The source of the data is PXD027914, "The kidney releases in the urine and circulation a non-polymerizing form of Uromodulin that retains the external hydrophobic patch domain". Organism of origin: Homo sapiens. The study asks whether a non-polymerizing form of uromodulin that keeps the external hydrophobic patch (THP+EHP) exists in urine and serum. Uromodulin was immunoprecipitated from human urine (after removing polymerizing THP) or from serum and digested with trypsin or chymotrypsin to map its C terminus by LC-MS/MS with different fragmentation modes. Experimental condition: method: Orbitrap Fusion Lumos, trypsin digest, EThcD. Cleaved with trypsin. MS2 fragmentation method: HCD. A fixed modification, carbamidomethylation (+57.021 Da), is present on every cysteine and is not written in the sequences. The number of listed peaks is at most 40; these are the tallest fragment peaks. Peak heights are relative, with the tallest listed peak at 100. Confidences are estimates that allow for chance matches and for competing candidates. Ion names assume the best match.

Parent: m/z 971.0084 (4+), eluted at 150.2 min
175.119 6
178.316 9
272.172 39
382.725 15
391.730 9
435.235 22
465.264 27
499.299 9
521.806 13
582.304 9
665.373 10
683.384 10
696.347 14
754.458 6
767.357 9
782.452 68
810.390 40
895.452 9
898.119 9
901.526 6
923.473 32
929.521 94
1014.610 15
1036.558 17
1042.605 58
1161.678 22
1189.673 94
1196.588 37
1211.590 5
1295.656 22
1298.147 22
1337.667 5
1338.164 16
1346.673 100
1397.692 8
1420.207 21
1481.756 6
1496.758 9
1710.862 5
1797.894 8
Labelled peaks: y(1) (175.12), y(2) (272.17), y(3) (435.24), y(4) (582.30), y(5) (696.35), y(6) (810.39), y(7) (923.47), y(8) (1036.56), y(9) (1196.59), y(10) (1295.66), y(12) (1481.76), y(15) (1710.86), y(16) (1797.89), y(23)++ (1298.15), y(24)++ (1346.67), y(24)+++ (898.12), y(25)++ (1420.21), b(5) (499.30), b(7) (683.38), b(8) (782.45), b(8)++ (391.73), b(9) (929.52), b(9)++ (465.26), b(10) (1042.61), b(10)++ (521.81), b(11) (1189.67), y(24)-H2O++ (1337.67), y(24)-NH3++ (1338.16), b(7)-H2O (665.37), b(8)-H2O++ (382.73), a(8) (754.46), a(9) (901.53), a(10) (1014.61), a(11) (1161.68)
Best match: RTVAAPSVFIFPPSDEQLKSGTASVVCLLNNFYPR
Match probability: 99%
Molecular formula: C176H274N46O51S
Calculated mass: 3879.9982 Da
Share of listed intensity explained: 95%
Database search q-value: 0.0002
Observed mass: 3880.004 Da